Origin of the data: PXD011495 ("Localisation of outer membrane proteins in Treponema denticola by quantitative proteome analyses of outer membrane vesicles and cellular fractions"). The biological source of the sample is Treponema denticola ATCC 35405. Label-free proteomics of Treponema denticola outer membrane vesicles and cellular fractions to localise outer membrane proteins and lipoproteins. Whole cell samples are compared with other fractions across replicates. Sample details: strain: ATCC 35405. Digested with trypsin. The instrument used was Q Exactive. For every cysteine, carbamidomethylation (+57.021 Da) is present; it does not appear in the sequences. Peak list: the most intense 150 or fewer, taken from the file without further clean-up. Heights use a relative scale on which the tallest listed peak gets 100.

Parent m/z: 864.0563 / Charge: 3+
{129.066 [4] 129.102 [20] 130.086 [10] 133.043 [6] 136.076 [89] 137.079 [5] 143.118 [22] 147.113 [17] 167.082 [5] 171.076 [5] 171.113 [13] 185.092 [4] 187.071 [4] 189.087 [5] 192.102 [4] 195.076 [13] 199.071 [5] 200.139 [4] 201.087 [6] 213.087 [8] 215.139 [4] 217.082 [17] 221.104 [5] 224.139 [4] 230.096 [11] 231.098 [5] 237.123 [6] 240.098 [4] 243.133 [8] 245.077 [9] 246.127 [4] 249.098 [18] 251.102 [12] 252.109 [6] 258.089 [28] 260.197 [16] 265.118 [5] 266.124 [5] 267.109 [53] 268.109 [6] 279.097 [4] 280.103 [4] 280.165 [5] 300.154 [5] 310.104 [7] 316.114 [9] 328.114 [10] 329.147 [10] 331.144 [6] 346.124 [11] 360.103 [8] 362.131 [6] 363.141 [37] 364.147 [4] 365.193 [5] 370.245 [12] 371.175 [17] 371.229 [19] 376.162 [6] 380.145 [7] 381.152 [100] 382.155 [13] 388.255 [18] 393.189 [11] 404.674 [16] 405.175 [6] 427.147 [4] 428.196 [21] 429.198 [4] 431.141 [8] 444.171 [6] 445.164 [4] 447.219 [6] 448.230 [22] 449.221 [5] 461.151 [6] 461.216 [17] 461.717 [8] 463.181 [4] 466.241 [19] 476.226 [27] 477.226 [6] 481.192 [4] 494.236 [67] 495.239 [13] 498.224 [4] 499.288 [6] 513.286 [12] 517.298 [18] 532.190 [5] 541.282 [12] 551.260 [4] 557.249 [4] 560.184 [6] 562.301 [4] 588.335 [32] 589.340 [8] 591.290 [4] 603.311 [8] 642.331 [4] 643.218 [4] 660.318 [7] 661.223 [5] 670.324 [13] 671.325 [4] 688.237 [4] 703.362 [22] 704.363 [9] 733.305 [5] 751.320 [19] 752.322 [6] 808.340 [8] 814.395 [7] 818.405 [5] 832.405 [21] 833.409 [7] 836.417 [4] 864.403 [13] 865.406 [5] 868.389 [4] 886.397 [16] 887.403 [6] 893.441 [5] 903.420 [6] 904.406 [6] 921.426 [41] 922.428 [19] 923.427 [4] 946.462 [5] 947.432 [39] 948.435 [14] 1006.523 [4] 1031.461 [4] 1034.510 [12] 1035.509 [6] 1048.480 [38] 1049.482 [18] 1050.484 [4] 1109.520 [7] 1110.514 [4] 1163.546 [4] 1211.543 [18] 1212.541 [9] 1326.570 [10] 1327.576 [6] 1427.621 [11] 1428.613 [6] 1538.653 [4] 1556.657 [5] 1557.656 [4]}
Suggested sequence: EHNIPCLGIETDYTDEDAEQLK
P(correct): 95%
Molecular formula: C109H168N28O43S | Monoisotopic mass: 2589.1541 Da | Precursor error: -2.7 ppm | Bonds covered: 19 of 21 | Protein: (R)-2-hydroxyglutaryl-CoA dehydratase, beta subunit, putative (TDE_0389, Q73QQ4) | Protein's organism: Treponema denticola | Observed mass: 2589.147 Da | Order not fixed by the main ion series: E1-H2, L7-G8
Assigned peaks: 129.10 y1-H2O, 130.09 y1-NH3, 133.04 C(cam) immonium, 136.08 Y immonium, 137.08 Y immonium iso1, 143.12 internal LG-CO, 147.11 y1, 171.11 internal LG, 187.07 internal DA, 189.09 internal TD-CO, 199.07 internal TD-H2O, 201.09 internal AE, 213.09 internal ET-H2O, 215.14 internal IE-CO, 217.08 internal TD, 230.10 internal PC-CO, 231.10 internal ET, 237.12 internal YT-CO, 243.13 internal IE, 245.08 internal DE, 249.10 b2-H2O, 251.10 internal DY-CO, 252.11 internal HN, 258.09 internal PC, 260.20 y2, 265.12 internal YT, 267.11 b2, 268.11 b2 iso1, 279.10 internal DY, 300.15 internal GIE, 316.11 internal EDA, 328.11 internal ETD-H2O, 329.15 internal AEQ, 331.14 internal CLG, 346.12 internal ETD, 360.10 internal DED, 363.14 b3-H2O, 364.15 b3-H2O iso1, 365.19 internal HNI, 370.25 y3-H2O, 371.18 internal IPC, 371.23 y3-NH3, 376.16 b6^2, 380.15 internal TDY, 381.15 b3, 382.16 b3 iso1, 388.26 y3, 428.20 internal PCLG, 429.20 internal PCLG iso1, 431.14 internal DEDA, 444.17 internal DAEQ, 461.15 internal TDED, 461.22 b8^2, 461.72 b8^2 iso1, 466.24 a4, 476.23 b4-H2O, 477.23 b4-H2O iso1, 481.19 internal TDYT, 494.24 b4, 495.24 b4 iso1, 499.29 y4-H2O, 517.30 y4, 541.28 internal PCLGI, 588.34 y5, 589.34 y5 iso1, 591.29 b5, 670.32 internal PCLGIE, 671.33 internal PCLGIE iso1, 703.36 y6, 704.36 y6 iso1, 733.31 b6-H2O, 751.32 b6, 752.32 b6 iso1, 814.40 y7-H2O, 832.41 y7, 833.41 y7 iso1, 903.42 b8-H2O, 904.41 b8-NH3, 921.43 b8, 922.43 b8 iso1, 923.43 b8 iso2, 947.43 y8, 948.44 y8 iso1, 1031.46 y9-NH3, 1034.51 b9, 1035.51 b9 iso1, 1048.48 y9, 1049.48 y9 iso1, 1050.48 y9 iso2, 1163.55 b10, 1211.54 y10, 1212.54 y10 iso1, 1326.57 y11, 1327.58 y11 iso1, 1427.62 y12, 1428.61 y12 iso1, 1538.65 y13-H2O, 1556.66 y13, 1557.66 y13 iso1